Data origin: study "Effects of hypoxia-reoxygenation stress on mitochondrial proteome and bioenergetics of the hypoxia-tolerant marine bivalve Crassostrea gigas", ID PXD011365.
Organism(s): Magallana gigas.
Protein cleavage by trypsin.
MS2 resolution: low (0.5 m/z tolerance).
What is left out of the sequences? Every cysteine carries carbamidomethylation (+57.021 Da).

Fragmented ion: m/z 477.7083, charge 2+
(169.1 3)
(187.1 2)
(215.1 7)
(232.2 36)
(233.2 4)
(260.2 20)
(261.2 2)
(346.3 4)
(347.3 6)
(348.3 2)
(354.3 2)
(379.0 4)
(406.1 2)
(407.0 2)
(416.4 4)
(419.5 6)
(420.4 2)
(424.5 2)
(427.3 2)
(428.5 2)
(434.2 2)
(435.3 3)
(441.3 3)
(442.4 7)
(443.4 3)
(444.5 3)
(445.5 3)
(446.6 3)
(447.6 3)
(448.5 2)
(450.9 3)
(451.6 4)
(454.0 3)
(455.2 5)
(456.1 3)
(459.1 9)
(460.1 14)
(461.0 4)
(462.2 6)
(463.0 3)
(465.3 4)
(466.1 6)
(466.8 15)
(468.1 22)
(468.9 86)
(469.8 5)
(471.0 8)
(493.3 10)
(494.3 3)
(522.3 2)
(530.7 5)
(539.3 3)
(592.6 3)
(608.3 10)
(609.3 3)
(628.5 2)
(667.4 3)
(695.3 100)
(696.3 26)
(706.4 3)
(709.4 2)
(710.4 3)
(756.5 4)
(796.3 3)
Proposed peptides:
  CVSDFNGR (highly likely)
  CVSNFDGR (less likely)
Different peptides fit this precursor.
Share of listed intensity explained: 61%; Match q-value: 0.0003; Protein's organism: Magallana gigas; Neutral mass: 953.402 Da
Fragment matches (top candidate):
- 215.1: y2-NH3+
- 232.2: y2+ or a2+
- 260.2: b2+
- 346.3: y3+
- 347.3: b3+
- 462.2: b4+
- 468.9: prec-H2O++
- 493.3: y4+
- 494.3: y4+ M+1
- 608.3: y5+
- 609.3: b5+
- 695.3: y6+
- 696.3: y6+ M+1
- 706.4: b6-NH3+